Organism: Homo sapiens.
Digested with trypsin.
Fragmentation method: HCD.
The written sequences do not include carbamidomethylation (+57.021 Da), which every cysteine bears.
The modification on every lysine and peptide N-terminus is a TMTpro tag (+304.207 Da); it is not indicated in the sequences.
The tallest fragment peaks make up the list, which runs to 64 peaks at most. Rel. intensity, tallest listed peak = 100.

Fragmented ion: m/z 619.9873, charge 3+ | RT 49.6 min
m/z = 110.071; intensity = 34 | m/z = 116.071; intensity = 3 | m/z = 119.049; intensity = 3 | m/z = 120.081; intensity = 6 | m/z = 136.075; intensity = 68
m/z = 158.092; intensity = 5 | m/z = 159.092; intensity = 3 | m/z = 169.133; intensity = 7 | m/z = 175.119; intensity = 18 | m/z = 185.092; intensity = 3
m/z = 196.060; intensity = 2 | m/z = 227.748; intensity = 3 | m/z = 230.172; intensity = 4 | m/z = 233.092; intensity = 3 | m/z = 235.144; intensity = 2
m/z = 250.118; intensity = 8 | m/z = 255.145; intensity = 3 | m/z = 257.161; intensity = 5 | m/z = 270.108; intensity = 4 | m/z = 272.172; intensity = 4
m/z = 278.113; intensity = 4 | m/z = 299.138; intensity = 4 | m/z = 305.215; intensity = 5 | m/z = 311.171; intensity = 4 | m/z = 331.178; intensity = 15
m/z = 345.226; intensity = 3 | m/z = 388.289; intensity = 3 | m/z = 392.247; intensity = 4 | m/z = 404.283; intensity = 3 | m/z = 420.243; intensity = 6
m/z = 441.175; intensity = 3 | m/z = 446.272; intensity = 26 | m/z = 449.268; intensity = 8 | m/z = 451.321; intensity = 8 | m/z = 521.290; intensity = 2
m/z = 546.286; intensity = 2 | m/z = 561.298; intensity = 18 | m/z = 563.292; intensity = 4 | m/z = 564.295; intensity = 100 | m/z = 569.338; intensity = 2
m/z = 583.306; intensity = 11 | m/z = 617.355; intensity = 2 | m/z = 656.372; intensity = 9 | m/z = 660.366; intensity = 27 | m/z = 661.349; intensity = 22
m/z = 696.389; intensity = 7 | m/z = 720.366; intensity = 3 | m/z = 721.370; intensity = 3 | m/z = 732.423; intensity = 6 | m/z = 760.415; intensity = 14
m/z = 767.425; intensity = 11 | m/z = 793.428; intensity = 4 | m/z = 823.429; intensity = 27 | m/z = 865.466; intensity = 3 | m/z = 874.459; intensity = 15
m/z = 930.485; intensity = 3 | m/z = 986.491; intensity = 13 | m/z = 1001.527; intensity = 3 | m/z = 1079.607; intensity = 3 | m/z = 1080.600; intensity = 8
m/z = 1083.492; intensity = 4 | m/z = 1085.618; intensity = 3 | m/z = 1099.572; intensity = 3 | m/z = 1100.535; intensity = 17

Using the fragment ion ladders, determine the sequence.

Precursor neutral mass is 1856.940 Da (m/z 619.9873, charge state 3+).

Stepping through the y ions from the C-terminus, beginning from water plus a proton (19.018):
y1 175.119: +156.101 = R
y2 272.172: +97.053 = P
y ion 720.366: +448.194 = unidentified residues
Remainder from the last y ion to MH+: 1137.58 = unidentified residues

The b series goes from the N-terminus, and its starting value is a proton (1.007):
b1 420.243: +419.236 = D with the terminal +304.21
b2 583.306: +163.063 = Y
b3 696.389: +113.083 = L/I
b4 767.425: +71.036 = A
b5 930.485: +163.060 = Y
b6 1001.527: +71.042 = A

Between the cleavages of b 1001.527 and y 720.366, by the precursor mass: 137.06 = H

Together the steps give DYLAYAH[gap 448.194]PR, with each open stretch written as its mass. Mass does not tell L from I, so L stands for either.

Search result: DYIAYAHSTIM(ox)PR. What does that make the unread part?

Gap 448.194 -> STIM(ox) (448.199)
Total: 1856.942 Da calculated, 1856.940 Da from the precursor.

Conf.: secure, 99%
Explained peaks: 110.07 (immonium H); 136.08 (immonium Y); 158.09 (y1-NH3); 175.12 (y1); 255.15 (y2-NH3); 272.17 (y2); 305.22 (intact tag); 392.25 (a1); 420.24 (b1); 569.34 (y5-CH4SO); 583.31 (b2); 656.37 (y6-CH4SO); 696.39 (b3); 720.37 (y6); 767.43 (b4); 793.43 (y7-CH4SO); 930.49 (b5); 1001.53 (b6)